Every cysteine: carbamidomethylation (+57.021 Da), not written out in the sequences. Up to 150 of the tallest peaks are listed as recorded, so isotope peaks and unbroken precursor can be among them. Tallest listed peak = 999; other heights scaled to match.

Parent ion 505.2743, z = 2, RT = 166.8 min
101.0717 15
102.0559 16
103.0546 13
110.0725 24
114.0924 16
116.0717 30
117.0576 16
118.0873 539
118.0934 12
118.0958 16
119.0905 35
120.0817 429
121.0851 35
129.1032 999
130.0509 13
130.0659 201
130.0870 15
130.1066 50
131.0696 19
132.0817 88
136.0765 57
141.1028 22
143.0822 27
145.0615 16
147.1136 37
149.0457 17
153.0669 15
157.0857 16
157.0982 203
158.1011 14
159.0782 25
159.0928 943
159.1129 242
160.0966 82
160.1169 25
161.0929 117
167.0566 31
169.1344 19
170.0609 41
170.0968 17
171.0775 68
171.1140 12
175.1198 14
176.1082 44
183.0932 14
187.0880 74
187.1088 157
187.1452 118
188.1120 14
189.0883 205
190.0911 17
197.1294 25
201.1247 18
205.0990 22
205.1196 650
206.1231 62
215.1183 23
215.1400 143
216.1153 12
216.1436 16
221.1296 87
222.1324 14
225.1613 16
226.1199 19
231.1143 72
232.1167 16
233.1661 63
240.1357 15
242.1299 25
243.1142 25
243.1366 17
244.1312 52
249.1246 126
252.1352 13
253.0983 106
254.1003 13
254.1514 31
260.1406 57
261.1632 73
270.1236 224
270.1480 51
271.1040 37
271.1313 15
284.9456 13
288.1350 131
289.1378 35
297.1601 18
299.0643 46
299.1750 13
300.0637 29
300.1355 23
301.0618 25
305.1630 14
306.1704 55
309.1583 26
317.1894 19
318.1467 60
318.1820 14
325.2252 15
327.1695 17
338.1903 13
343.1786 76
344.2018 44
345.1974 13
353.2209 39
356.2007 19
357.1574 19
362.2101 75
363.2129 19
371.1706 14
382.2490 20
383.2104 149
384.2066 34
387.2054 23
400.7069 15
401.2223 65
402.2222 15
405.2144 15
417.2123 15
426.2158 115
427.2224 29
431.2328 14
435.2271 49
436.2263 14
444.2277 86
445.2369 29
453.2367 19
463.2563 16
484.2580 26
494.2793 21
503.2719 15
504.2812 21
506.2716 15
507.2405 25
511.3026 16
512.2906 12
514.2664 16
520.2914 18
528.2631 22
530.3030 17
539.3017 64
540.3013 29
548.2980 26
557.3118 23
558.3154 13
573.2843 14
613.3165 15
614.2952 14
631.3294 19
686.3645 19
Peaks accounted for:
ion	m/z
y1	118.0873
y2	205.1196
y3	306.1704
y4	453.2367
b2	157.0982
b3	343.1786
b4	444.2277
b5	557.3118
y2-H2O	187.1088
y4-H2O	435.2271
b4-H2O	426.2158
b5-H2O	539.3017
b6-H2O	686.3645
a2	129.1032
internal TS-CO	161.0929
internal TS-H2O	171.0775
internal TL-CO	187.1452
internal TS	189.0883
internal TL-H2O	197.1294
internal TL	215.1400
internal FT-CO	221.1296
internal FT-H2O	231.1143
internal LF-CO	233.1661
internal FT	249.1246
internal WT-CO	260.1406
internal LF	261.1632
internal WT-H2O	270.1236
internal WT	288.1350
internal TLF-H2O	344.2018
internal TLF	362.2101
internal WTL-H2O	383.2104
internal VWT	387.2054
internal WTL	401.2223
internal TLFT	463.2563
imm. F	120.0817
imm. W	159.0928
y1+i	119.0905
imm. F+i	121.0851
b2+i	158.1011
imm. W+i	160.0966
y2-H2O+i	188.1120
internal TS+i	190.0911
y2+i	206.1231
internal TL+i	216.1436
internal FT-CO+i	222.1324
internal FT-H2O+i	232.1167
internal WT+i	289.1378
internal TLF+i	363.2129
internal WTL+i	402.2222
b4-H2O+i	427.2224
y4-H2O+i	436.2263
b5-H2O+i	540.3013
b5+i	558.3154
Shortlist:
  GVWTLFTSV - 0.99
Modified residues: none
Chemical formula: C49H72N10O13
Calculated monoisotopic mass: 1008.5280 Da
Backbone bonds with an ion: 7 of 8
Protein match: Dolichol-phosphate mannosyltransferase subunit 1 (DPM1, A0A1D8PEA2)
Residues: 231-239
Order not fixed by the main ion series: G1-V2

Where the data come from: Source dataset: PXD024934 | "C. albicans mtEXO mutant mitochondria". The material is from Candida albicans. Sample conditions: material: isolated mitochondria; extract: FASP trypsin digest. Digestion enzyme: trypsin. For these measurements the instrument was LTQ Orbitrap Elite and fragmentation was done by HCD.